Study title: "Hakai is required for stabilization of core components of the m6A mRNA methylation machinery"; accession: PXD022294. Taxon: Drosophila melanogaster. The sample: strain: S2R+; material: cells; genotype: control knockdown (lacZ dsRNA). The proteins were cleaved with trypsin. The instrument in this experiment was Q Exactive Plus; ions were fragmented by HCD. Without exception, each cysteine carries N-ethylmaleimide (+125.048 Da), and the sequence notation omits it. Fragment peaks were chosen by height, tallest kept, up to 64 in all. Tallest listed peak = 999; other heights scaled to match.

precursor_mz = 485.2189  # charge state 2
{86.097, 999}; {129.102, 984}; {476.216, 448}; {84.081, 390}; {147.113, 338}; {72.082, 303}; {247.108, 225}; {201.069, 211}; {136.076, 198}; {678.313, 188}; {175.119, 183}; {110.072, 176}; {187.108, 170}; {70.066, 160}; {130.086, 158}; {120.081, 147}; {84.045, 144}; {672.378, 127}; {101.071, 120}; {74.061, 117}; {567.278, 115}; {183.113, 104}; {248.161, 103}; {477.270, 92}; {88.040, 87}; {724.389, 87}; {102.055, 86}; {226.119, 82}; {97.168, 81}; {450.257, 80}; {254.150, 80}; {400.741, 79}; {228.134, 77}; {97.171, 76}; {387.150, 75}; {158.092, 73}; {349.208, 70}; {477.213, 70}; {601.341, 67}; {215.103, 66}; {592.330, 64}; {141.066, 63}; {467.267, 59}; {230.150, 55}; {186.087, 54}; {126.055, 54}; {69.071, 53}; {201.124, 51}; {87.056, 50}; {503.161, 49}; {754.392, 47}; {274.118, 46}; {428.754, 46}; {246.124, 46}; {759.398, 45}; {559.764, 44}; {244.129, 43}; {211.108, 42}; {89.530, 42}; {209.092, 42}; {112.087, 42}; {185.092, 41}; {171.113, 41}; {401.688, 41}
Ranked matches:
- QYCTTTK: 99%
Chemical formula: C41H64N10O15S
Monoisotopic mass: 968.4273 Da
Precursor error: -4.2 ppm
Share of listed intensity explained: 41%
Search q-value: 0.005
Residues the ladder does not order: Q1-Y2
Fragment ions:
| m/z | ion |
|---|---|
| 147.11 | y1 +K |
| 248.16 | y2 +T |
| 349.21 | y3 +T |
| 450.26 | y4 +T |
| 678.31 | y5 +C |
| 129.10 | y1-H2O |
| 130.09 | y1-NH3 |
| 230.15 | y2-H2O |
| 274.12 | b2-H2O |
| 503.16 | b3-NH3 |
| 101.07 | a1 |
| 476.22 | prec-H2O++ |
| 74.06 | T immonium |
| 84.05 | Q-NH3 immonium |
| 84.08 | K-NH3 immonium |
| 136.08 | Y immonium |